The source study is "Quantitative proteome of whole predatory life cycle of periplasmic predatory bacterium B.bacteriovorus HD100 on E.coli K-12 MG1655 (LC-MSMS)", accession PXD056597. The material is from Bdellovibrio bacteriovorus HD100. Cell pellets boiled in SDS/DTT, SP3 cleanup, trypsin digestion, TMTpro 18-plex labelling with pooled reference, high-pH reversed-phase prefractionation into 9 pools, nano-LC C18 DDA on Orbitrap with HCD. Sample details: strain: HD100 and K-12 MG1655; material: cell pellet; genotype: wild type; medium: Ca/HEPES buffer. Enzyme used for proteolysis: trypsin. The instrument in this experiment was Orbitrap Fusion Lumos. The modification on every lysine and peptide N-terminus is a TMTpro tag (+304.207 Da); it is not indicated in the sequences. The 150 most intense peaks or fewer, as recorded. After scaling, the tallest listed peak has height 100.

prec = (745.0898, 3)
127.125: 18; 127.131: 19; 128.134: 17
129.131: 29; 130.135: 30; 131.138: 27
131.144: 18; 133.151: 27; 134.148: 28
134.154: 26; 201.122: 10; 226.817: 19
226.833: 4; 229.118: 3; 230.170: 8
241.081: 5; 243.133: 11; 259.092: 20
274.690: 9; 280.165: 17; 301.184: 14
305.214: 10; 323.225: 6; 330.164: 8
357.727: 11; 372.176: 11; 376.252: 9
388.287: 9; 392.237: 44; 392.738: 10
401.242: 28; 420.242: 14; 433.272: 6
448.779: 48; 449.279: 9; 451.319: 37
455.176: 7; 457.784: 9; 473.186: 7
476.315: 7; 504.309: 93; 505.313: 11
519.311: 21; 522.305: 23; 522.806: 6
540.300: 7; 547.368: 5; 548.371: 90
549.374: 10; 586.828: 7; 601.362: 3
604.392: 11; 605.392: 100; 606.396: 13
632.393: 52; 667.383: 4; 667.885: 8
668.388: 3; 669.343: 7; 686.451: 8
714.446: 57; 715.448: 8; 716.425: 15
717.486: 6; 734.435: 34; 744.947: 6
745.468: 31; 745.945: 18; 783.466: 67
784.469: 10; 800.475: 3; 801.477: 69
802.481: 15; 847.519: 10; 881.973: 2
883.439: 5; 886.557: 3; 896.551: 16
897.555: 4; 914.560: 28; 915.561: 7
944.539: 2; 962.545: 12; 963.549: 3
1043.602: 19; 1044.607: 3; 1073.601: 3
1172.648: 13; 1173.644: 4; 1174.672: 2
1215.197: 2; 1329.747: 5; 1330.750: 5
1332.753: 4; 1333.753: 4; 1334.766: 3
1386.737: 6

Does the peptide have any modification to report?
No, none to report.

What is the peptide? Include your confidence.
AGAPLSIEEVDLEGPK
Confidence: near certain, 99%

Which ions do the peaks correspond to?
y1 at 451.319, y2 at 548.371, y2^2 at 274.690, y3 at 605.392, y4 at 734.435, y5 at 847.519, y6 at 962.545, b1 at 376.252, b2 at 433.272, b3 at 504.309, b4 at 601.362, b5 at 714.446, b6 at 801.477, b7 at 914.560, b8 at 1043.602, b9 at 1172.648, b11 at 1386.737, y4-H2O at 716.425, y6-H2O at 944.539, y7-H2O^2 at 522.305, y8-H2O^2 at 586.828, b6-H2O at 783.466, b7-H2O at 896.551, a3 at 476.315, a5 at 686.451, internal-LS at 201.122, internal-EV at 229.118, internal-EE-H2O at 241.081, internal-IE at 243.133, internal-EE at 259.092, internal-SIE at 330.164, internal-IEE at 372.176, internal-EEVD at 473.186, internal-PLSIE at 540.300, internal-PLSIEE at 669.343, whole tag at 305.214, reporter ion at 127.125, reporter ion at 127.131, reporter ion at 128.134, reporter ion at 129.131, reporter ion at 130.135, reporter ion at 131.138, reporter ion at 131.144, reporter ion at 133.151, reporter ion at 134.148, reporter ion at 134.154, b3 M+1 at 505.313, y7-H2O^2 M+1 at 522.806, y2 M+1 at 549.374, y3 M+1 at 606.396, b5 M+1 at 715.448, b6-H2O M+1 at 784.469, b6 M+1 at 802.481, b7-H2O M+1 at 897.555, b7 M+1 at 915.561, y6 M+1 at 963.549, b8 M+1 at 1044.607, b9 M+1 at 1173.644